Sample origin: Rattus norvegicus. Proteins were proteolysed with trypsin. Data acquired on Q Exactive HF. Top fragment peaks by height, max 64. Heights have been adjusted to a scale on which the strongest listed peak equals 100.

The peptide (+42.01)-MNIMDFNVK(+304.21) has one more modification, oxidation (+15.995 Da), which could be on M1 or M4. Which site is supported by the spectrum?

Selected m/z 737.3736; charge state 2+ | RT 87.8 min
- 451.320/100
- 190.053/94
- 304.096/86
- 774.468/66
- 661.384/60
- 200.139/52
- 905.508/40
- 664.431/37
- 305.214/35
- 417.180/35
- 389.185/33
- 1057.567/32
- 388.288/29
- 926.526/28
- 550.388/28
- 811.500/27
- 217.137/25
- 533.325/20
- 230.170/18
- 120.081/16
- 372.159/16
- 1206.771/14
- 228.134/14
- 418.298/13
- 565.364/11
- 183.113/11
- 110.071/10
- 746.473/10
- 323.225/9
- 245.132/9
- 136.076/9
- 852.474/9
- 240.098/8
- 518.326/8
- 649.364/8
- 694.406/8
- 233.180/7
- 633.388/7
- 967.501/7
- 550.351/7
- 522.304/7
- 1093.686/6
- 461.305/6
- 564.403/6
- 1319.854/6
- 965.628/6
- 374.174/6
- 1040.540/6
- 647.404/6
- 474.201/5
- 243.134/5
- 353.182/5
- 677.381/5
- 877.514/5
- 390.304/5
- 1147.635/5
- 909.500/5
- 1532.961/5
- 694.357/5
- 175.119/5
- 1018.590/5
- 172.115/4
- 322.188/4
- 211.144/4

Fits M1, not M4: b1 at 190.053, b2 at 304.096 and b3 at 417.180. It is on M1, making the peptide (+42.01)-M(+15.99)NIMDFNVK(+304.21).

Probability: 99%
Fragment ions: 451.320 is y1, 190.053 is b1, 304.096 is b2, 200.139 is internal NI-CO, 664.431 is y3, 305.214 is tag ion, 417.180 is b3, 389.185 is a3, 1057.567 is y6, 926.526 is y5, 550.388 is y2, 811.500 is y4, 217.137 is internal IM-CO, 120.081 is immonium F, 228.134 is internal NI, 245.132 is internal IM, 240.098 is b2-CH4SO, 1040.540 is y6-NH3, 647.404 is y3-NH3, 474.201 is internal NIMD, 353.182 is b3-CH4SO, 909.500 is y5-NH3